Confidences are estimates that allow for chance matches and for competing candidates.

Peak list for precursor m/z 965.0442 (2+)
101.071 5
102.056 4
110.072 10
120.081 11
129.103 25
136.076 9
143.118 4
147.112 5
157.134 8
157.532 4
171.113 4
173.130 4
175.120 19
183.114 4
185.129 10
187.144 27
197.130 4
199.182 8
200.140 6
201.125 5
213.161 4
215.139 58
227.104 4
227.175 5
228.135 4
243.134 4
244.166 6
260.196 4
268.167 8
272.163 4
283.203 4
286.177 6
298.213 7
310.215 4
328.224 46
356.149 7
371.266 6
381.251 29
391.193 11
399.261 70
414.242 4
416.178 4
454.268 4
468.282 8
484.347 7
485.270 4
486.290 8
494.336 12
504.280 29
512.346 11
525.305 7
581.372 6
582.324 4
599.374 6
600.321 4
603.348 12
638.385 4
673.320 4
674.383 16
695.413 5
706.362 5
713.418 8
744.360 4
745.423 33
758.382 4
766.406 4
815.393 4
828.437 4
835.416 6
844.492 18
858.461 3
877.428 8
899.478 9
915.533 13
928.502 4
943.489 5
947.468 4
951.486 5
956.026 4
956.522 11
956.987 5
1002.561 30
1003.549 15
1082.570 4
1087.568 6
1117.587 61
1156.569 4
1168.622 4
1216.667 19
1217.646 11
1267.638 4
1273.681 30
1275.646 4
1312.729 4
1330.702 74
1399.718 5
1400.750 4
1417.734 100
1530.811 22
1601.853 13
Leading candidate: TIIALSGGVDSAVAAVLTDR
Confidence: 0.99
Molecular formula: C83H145N23O29 | Calculated mass: 1928.0579 Da | Species: Methanococcus maripaludis | Observed mass: 1928.074 Da | Residues the ladder does not order: T1-I2, T18-D19
Peak identities: [(143.118, "AV-CO internal"), (157.134, "IA-CO internal"), (171.113, "AV internal"), (173.130, "LS-CO internal"), (175.120, "y1"), (183.114, "LS-H2O internal"), (185.129, "IA internal"), (187.144, "a2"), (197.130, "b2-H2O"), (199.182, "II-CO internal"), (201.125, "LS internal"), (213.161, "VL internal"), (215.139, "b2"), (227.175, "II internal"), (272.163, "ALS internal"), (298.213, "IIA internal"), (310.215, "b3-H2O"), (328.224, "b3"), (371.266, "a4"), (381.251, "b4-H2O"), (391.193, "y3"), (399.261, "b4"), (484.347, "a5"), (494.336, "b5-H2O"), (504.280, "y4"), (512.346, "b5"), (581.372, "b6-H2O"), (599.374, "b6"), (600.321, "y12-NH3²⁺"), (603.348, "y5"), (638.385, "b7-H2O"), (674.383, "y6"), (695.413, "b8-H2O"), (713.418, "b8"), (745.423, "y7"), (844.492, "y8"), (915.533, "y9"), (956.026, "precursor-H2O²⁺"), (956.522, "precursor-NH3²⁺"), (1002.561, "y10"), (1117.587, "y11"), (1216.667, "y12"), (1273.681, "y13"), (1330.702, "y14"), (1399.718, "y15-H2O"), (1417.734, "y15"), (1530.811, "y16"), (1601.853, "y17")]

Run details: The study covers Nitratidesulfovibrio vulgaris str. Hildenborough and Methanococcus maripaludis S2. Conditions of this sample: treatment: monoculture; material: whole cells; medium: CCMA medium, anaerobic, 37 °C; time: stationary phase. The proteins had been digested by trypsin. Spectra were recorded on Orbitrap Exploris 480 using HCD fragmentation.